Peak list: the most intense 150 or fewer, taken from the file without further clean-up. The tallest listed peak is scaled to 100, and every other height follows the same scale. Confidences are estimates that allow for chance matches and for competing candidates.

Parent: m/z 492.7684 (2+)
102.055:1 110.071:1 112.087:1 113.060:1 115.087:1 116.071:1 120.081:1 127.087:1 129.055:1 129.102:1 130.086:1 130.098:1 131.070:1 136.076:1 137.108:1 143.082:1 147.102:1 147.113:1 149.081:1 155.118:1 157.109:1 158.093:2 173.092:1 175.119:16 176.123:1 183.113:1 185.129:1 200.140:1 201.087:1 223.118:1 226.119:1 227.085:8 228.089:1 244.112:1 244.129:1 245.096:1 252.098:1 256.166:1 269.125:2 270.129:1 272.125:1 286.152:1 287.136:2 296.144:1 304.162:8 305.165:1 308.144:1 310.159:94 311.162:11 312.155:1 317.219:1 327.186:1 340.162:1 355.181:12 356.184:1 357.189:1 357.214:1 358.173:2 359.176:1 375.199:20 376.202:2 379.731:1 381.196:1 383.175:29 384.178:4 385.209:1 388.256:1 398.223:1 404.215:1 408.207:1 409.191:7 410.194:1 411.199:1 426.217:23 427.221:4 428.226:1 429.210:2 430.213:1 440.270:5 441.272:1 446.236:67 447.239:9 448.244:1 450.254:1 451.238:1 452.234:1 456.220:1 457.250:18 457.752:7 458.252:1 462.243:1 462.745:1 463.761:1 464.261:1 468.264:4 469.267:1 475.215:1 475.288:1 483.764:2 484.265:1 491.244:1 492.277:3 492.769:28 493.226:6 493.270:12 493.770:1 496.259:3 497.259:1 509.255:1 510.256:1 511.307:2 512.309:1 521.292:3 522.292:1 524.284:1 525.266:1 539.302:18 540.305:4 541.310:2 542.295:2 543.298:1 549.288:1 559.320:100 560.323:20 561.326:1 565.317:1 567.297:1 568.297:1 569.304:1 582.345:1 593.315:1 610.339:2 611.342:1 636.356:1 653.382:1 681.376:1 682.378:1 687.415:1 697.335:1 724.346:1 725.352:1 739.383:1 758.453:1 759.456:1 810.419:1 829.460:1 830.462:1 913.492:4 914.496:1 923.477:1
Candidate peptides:
1) K[+226.0776]AIAAER: 90%
Mass error: +0.0 ppm; Cleavages seen: 5 of 6; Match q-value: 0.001; From protein: Protein penguin (peng, O61345); Location: 706-712; Measured neutral mass: 983.522 Da
Ions assigned: y5 559.320, y4 446.236, prec²⁺ 492.769, b2 426.217, y5 M+1 560.323, y3 375.199, b3 539.302, y1 175.119, prec²⁺ M+1 493.270, y4 M+1 447.239, y2 304.162, b2-NH3 409.191, b3 M+1 540.305, b2 M+1 427.221, b3-H2O 521.292, y3-NH3 358.173, y2-NH3 287.136, y5-NH3 542.295, y3 M+1 376.202, prec-H2O²⁺ 483.764, b4 610.339, y4-NH3 429.210, a3 511.307, y1-NH3 158.093, b3 M+2 541.310, prec-H2O²⁺ M+1 484.265, y4-H2O 428.226, b2-NH3 M+1 410.194, b5 681.376, AE internal 201.087, a1 327.186, a2 398.223, y4 M+2 448.244, AI internal 185.129, y1 M+1 176.123, b3-H2O M+1 522.292, b4 M+1 611.342, AAE internal 272.125, b6 810.419, y2 M+1 305.165, immonium R-NH3 112.087, AIA internal 256.166, prec²⁺ M+2 493.770, y2-H2O 286.152, IAAE internal 385.209, AA internal 143.082, y5 M+2 561.326, AA-CO internal 115.087, b2-NH3 M+2 411.199, y5-NH3 M+1 543.298, y3-H2O 357.189, y1-H2O 157.109, a4 582.345, a3 M+1 512.309, b4-NH3 593.315, y4-NH3 M+1 430.213, a5 653.382, y3-NH3 M+1 359.176, b5 M+1 682.378, immonium E 102.055, b2-H2O 408.207, AE-CO internal 173.092

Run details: The sample was prepared from Drosophila melanogaster. TurboID proximity labeling in Drosophila ovaries was used to map the proximal proteome of the piRNA biogenesis endoribonuclease Zucchini (Zuc). Biotinylated peptides from ovaries expressing Zuc-TurboID were compared with a control TurboID construct, here a nuclear export signal (NES) TurboID. Proteins were subjected to digestion with trypsin. The mass spectrometer used was Orbitrap Eclipse, with HCD as the fragmentation method.